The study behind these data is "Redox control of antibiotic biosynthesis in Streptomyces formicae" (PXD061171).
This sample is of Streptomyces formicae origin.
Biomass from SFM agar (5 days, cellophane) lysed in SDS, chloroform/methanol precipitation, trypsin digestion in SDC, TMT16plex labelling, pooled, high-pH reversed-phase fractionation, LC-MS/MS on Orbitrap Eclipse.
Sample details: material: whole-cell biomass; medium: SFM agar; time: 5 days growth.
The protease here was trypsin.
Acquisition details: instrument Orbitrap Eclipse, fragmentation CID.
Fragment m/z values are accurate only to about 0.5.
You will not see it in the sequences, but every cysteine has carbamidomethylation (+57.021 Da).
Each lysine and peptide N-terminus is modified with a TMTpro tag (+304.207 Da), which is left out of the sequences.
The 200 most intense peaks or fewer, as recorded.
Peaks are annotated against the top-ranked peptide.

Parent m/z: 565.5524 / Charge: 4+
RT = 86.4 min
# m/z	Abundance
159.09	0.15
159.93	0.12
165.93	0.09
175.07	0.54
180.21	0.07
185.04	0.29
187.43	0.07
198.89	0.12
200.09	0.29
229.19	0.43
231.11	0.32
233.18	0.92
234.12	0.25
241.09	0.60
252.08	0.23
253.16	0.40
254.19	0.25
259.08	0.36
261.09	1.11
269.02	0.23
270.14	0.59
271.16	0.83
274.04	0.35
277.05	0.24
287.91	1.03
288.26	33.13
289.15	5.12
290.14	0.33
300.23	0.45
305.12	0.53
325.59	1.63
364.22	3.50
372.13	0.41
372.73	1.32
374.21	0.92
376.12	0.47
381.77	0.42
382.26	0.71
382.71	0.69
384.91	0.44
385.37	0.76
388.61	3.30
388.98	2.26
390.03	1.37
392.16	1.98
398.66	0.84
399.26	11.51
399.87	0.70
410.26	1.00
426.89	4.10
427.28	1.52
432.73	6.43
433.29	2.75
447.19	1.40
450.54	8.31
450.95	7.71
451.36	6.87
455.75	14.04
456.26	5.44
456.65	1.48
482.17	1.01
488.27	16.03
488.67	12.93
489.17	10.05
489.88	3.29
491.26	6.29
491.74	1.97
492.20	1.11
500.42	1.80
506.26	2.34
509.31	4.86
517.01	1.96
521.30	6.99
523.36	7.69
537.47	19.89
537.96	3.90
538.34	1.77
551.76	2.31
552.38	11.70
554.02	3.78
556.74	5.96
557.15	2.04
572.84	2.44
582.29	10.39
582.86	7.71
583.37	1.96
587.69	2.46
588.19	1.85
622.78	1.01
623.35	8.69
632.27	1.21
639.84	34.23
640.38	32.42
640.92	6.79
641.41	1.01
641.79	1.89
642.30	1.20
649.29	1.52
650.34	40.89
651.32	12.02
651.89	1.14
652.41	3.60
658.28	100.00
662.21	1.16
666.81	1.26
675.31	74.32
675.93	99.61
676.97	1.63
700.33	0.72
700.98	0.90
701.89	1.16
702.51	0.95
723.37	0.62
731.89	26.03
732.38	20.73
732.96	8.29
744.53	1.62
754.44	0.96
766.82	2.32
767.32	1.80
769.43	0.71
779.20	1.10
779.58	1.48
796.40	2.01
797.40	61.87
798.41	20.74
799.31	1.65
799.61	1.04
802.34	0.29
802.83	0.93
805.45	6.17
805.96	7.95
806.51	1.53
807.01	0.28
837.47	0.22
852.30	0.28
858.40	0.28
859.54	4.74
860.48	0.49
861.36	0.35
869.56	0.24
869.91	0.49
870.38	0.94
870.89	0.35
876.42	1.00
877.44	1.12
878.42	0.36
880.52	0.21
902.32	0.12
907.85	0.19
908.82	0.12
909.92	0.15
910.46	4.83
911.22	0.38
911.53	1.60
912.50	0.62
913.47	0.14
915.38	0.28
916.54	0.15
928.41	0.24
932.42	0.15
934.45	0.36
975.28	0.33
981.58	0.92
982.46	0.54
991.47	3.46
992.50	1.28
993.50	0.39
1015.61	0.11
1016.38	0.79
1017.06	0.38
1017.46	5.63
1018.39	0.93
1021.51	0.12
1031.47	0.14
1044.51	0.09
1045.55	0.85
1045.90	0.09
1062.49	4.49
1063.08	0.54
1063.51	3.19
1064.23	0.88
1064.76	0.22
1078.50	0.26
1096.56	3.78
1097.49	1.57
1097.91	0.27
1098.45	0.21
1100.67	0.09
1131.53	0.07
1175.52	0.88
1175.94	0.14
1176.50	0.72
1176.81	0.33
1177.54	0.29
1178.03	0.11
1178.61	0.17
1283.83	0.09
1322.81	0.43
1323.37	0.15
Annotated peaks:
y2: 288.26
y7++: 432.73
y9++: 582.29
y10++: 639.84
y11++: 675.31
y11+++: 450.54
y12++: 731.89
y12+++: 488.27
y13++: 805.45
y13+++: 537.47
y15+++: 623.35
b2: 521.30
b3: 650.34
b4: 797.40
b4++: 399.26
b5: 910.46
b5++: 455.75
b7: 1096.56
b10++: 766.82
b14+++: 658.28
b3 isotope: 651.32
b4 isotope: 798.41
b7 isotope: 1097.49
Interpretation: SEEFLADWLHARPDIR
Conf.: firm
Competing matches: none close
Modified residues: only the fixed ones
Molecular formula: C96[13C]7H156N26[15N]2O29
Theoretical neutral mass: 2258.1769 Da
Intensity explained: 55%
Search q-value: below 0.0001
Observed mass: 2258.180 Da
Order not fixed by the main ion series: W8-L9, A11-D14, I15-R16